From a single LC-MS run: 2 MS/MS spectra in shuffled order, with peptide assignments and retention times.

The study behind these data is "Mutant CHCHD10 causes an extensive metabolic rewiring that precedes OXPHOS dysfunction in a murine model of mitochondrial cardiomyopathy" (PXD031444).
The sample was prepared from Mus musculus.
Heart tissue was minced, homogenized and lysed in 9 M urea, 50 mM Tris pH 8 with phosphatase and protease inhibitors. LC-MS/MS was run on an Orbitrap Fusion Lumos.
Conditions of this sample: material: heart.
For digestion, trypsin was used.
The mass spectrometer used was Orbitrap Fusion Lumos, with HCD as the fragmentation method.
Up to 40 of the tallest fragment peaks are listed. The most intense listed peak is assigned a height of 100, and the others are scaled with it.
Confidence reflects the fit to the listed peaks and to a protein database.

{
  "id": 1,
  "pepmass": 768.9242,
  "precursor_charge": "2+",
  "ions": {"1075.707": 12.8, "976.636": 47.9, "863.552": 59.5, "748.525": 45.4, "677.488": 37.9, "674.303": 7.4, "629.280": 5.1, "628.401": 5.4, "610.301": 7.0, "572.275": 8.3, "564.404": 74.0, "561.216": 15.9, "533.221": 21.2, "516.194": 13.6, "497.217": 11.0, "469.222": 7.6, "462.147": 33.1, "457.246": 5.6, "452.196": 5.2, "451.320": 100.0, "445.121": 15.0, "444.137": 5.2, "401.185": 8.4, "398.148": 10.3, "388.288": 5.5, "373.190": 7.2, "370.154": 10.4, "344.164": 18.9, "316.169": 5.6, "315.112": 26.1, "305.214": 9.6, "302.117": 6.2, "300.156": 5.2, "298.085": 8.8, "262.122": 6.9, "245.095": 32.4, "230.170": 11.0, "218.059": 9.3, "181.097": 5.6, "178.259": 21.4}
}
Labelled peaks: {"y1": 451.320, "y2": 564.404, "y3": 677.488, "y4": 748.525, "y5": 863.552, "y6": 976.636, "y7": 1075.707, "b2": 218.059, "b3": 315.112, "b4": 462.147, "b5": 561.216, "b6": 674.303, "b4-CH4SO": 398.148, "b4-H2O": 444.137, "b5-CH4SO": 497.217, "b6-CH4SO": 610.301, "a5": 533.221, "int(PM(+15.99))": 245.095, "int(LDA)": 300.156, "int(GPM(+15.99))": 302.117, "int(PM(+15.99)V)": 344.164, "int(GPM(+15.99)V)": 401.185, "int(PM(+15.99)VL)": 457.246, "int(PM(+15.99)VLD)": 572.275, "tag ion": 305.214}
Peptide candidates: {"C(+57.02)GPM(+15.99)VLDALIK(+304.21)": "confident, 99%"}
Retention time: 73.6 min

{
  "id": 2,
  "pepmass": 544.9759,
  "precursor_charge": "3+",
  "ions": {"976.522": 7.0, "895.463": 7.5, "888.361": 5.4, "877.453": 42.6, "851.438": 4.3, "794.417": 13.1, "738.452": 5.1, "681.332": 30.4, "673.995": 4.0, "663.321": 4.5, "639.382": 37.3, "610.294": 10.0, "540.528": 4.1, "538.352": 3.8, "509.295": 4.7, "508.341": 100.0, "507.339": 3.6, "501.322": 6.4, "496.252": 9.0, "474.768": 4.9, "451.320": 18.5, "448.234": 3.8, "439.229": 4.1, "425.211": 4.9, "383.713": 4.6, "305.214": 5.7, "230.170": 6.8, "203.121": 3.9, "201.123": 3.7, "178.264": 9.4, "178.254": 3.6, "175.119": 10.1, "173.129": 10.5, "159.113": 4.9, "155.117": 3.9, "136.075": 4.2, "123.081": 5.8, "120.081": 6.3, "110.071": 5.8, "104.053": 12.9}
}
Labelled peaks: {"y1": 451.320, "y2": 508.341, "y3": 639.382, "y4": 738.452, "b4": 425.211, "b5": 496.252, "b6": 610.294, "b7": 681.332, "b8": 794.417, "b9": 895.463, "b9++": 448.234, "b7-H2O": 663.321, "b9-H2O": 877.453, "b9-H2O++": 439.229, "b10-H2O": 976.522, "a2": 159.113, "int(VT-CO)": 173.129, "int(VT)": 201.123, "imm. M": 104.053, "imm. H": 110.071, "tag ion": 305.214}
Peptide candidates: {"SVTHANALTVMGK(+304.21)": "confident, 99%"}
Retention time: 38.4 min